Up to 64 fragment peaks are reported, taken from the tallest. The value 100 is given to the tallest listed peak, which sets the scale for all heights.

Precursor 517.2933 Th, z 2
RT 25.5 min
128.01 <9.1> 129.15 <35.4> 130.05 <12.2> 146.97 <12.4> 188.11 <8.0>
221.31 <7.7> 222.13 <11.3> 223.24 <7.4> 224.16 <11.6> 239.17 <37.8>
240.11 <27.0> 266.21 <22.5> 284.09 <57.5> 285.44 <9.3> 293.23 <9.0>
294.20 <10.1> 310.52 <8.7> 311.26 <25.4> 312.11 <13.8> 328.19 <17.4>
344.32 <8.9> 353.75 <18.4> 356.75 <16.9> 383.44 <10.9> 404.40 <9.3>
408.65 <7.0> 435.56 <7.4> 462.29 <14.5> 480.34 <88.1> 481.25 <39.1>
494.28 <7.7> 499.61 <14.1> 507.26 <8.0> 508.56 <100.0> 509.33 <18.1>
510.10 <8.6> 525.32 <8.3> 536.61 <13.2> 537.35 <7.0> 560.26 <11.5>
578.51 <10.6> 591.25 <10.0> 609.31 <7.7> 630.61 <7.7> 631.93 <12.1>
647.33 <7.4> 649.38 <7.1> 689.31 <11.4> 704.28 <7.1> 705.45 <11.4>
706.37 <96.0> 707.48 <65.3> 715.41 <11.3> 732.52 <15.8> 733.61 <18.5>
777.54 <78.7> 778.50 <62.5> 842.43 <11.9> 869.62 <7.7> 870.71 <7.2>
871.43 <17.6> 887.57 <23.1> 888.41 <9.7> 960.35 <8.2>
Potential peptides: {"QKAPEPVHK": "near certain"}
PTMs: none
Molecular formula: C46H76N14O13
Monoisotopic mass: 1032.5716 Da
Intensity explained: 53%
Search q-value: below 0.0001
Order not fixed by the main ion series: Q1-K2
Ion assignments:
y1-H2O	129.15
y1	146.97
b2-H2O	239.17
y2-H2O	266.21
y2	284.09
b3-NH3	311.26
b3	328.19
y6^2+	353.75
y3	383.44
y4	480.34
prec-H2O^2+	508.56
b5-NH3	537.35
y5-H2O	591.25
y5	609.31
y6-NH3	689.31
y6	706.37
b7-H2O	732.52
y7	777.54
b8-H2O	869.62
b8	887.57
b8 13C	888.41

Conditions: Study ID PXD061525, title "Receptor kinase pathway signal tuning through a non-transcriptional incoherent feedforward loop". Derived from Arabidopsis thaliana. Experimental condition: treatment: CLE45 peptide; material: roots; dose: 20 nM; time: 3 h treatment; extract: anti-GFP immunoprecipitate, gel lane 15-250 kDa. Enzyme used for proteolysis: trypsin. For these measurements the instrument was Orbitrap Fusion. Fragment tolerance: 0.5 m/z.